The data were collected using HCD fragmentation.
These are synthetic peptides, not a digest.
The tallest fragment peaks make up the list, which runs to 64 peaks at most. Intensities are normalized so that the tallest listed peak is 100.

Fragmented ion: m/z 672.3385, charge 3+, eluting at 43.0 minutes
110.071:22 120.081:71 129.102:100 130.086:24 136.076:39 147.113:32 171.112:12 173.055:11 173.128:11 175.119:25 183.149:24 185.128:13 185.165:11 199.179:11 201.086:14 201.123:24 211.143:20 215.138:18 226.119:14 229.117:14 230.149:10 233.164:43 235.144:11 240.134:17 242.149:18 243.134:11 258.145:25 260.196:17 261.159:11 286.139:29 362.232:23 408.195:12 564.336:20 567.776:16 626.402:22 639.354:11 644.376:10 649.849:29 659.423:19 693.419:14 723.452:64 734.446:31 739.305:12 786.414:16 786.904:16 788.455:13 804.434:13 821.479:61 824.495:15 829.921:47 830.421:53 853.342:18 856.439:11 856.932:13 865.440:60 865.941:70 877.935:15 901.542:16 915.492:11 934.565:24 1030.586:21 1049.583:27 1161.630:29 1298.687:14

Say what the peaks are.
- 129.10: y1-18
- 865.94: y15^2 iso1
- 865.44: y15^2
- 830.42: y14^2 iso1
- 829.92: y14^2
- 147.11: y1
- 649.85: y11^2
- 286.14: b3
- 1161.63: y10
- 258.15: a3
- 130.09: y1-17
- 110.07: H immonium
- 1030.59: y9
- 659.42: y6
- 242.15: int. GLA
- 260.20: y2
- 901.54: y8
- 1298.69: y11
- 788.46: y7
- 856.93: y15-17^2
- 856.44: y15-18^2
- 173.06: b2

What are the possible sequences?
DGLASC(+57.02)IHMEIEGVRSLK (99%)

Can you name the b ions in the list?
b2 and b3.